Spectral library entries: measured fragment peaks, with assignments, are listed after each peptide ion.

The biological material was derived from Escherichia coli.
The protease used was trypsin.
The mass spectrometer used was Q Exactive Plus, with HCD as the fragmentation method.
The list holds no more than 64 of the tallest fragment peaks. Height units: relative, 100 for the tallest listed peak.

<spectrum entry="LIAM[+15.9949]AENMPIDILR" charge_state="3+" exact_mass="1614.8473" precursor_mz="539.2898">
<masses>120.080 127.086 129.101 136.075 138.054 147.113 173.127 175.089 175.119 183.150 199.180 201.087 201.122 203.085 211.144 219.080 227.175 229.119 262.087 271.175 281.052 282.052 283.049 288.203 298.212 299.062 300.062 301.061 302.060 315.130 326.172 343.320 363.728 373.118 401.287 411.261 418.035 419.165 437.245 439.258 462.166 506.108 516.315 628.321 628.417 629.395 645.330 647.215 663.349 664.250 695.363 709.425 726.449 726.578 728.463 742.350 743.373 759.363 785.376 826.411 857.484 890.408 921.192 1487.782</masses>
<heights>9 3 2 2 2 2 2 8 12 13 43 2 2 6 2 6 14 2 2 2 2 3 3 6 8 3 3 7 3 2 2 2 16 2 20 2 7 2 2 2 2 3 32 2 2 15 3 2 3 2 2 2 100 3 2 2 2 10 2 2 2 3 2 2</heights>
<ann>"" "" "" "" "" "" "" "" "y1" "internal-PI-CO" "a2" "internal-AE" "internal-ID-CO" "" "internal-PI" "internal-AM[+15.9949]" "b2" "internal-ID" "" "y2-NH3" "" "" "" "y2" "b3" "" "" "" "" "internal-AEN" "internal-PID" "" "y6(2+)" "" "y3" "" "" "" "" "internal-PIDI" "internal-M[+15.9949]AEN" "" "y4" "" "" "y5" "b6" "" "" "" "" "y6-NH3" "y6" "" "" "b7-NH3" "y13-NH3(2+)" "b7" "" "b8-CH4SO" "y7" "b8" "" ""</ann>
</spectrum>
Confidence: fairly high, 95%
Lower-ranked matches: LIAMAENM[+15.9949]PIDILR (very low, 5%)

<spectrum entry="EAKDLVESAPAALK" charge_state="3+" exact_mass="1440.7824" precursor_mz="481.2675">
<masses>102.055 110.072 120.081 129.102 130.087 131.082 136.076 141.103 147.113 157.097 157.134 159.077 159.092 159.113 169.097 173.128 175.119 183.149 186.124 187.108 199.180 201.123 229.119 239.113 240.135 250.165 260.196 298.140 305.680 311.171 325.223 331.234 334.188 347.192 352.198 353.217 418.230 426.199 499.324 531.328 532.262 533.296 539.282 542.306 557.295 570.358 632.366 638.349 645.357 646.369 657.391 697.315 731.402 733.409 734.424 747.425 759.396 760.401 768.412 779.433 786.431 796.383 832.434 861.476</masses>
<heights>29 10 17 36 14 10 15 13 24 14 10 9 12 13 19 100 16 12 27 14 28 29 10 15 22 41 15 10 10 13 11 11 14 10 10 10 13 18 74 11 28 15 45 16 17 10 10 18 30 10 34 35 15 12 28 17 23 68 12 12 35 19 9 10</heights>
<ann>"a1" "" "" "y1-H2O" "y1-NH3" "" "" "" "y1" "" "" "" "" "" "" "" "" "" "" "" "" "" "" "" "internal-APA" "y5(2+)" "y2" "" "" "b3-H2O" "" "y3" "" "" "" "internal-PAAL" "" "b4-H2O" "y5" "" "" "" "b5-H2O" "" "b5" "y6" "" "b6-H2O" "" "" "y7" "" "" "" "" "" "" "" "" "" "y8" "" "" ""</ann>
</spectrum>
Confidence: high, 99%